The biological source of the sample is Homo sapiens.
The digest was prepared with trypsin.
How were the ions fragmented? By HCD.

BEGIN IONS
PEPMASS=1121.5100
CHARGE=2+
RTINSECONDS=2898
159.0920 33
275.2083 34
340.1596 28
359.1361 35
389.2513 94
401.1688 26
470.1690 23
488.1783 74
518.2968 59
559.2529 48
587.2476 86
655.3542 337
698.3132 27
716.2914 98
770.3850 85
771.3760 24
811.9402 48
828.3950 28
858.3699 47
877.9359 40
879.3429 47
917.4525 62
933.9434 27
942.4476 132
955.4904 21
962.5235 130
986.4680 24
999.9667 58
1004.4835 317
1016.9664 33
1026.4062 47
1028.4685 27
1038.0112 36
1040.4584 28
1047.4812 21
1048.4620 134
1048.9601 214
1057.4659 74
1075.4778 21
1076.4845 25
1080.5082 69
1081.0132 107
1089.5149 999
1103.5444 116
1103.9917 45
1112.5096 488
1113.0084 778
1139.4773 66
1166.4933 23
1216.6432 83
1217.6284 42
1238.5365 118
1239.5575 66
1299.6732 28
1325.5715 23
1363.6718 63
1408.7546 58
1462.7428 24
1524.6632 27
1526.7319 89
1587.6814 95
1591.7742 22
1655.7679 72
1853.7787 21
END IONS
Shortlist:
* WGDEVEYM[Oxidation]LVSFDHENKK [near certain, 99%]
PTMs: oxidation on M8; Elemental formula: C100H144N24O33S; Explained intensity: 85%; Bond coverage: 17 of 17; Taxon: Homo sapiens; Neutral mass: 2241.005 Da; Residues whose order the peaks leave open: none
Ions assigned:
159.0920	imm W
275.2083	y2
359.1361	b3
389.2513	y3
401.1688	internal-GDEV
470.1690	b4-H2O
488.1783	b4
518.2968	y4
559.2529	a5
587.2476	b5
655.3542	y5
716.2914	b6
770.3850	y6
828.3950	y13++
877.9359	y14++
879.3429	b7
917.4525	y7
933.9434	y15-NH3++
942.4476	y15++
986.4680	y8-H2O
999.9667	y16++
1004.4835	y8
1026.4062	b8
1028.4685	y17++
1048.4620	b17++
1048.9601	b17++ isotope
1075.4778	b9-CH4SO
1076.4845	b9-CH4SO isotope
1089.5149	p-CH4SO++
1103.5444	y9
1112.5096	p-H2O++
1113.0084	p-NH3++
1139.4773	b9
1216.6432	y10
1238.5365	b10
1299.6732	y11-CH4SO
1325.5715	b11
1363.6718	y11
1462.7428	y12-CH4SO
1526.7319	y12
1587.6814	b13
1591.7742	y13-CH4SO
1655.7679	y13
1853.7787	b15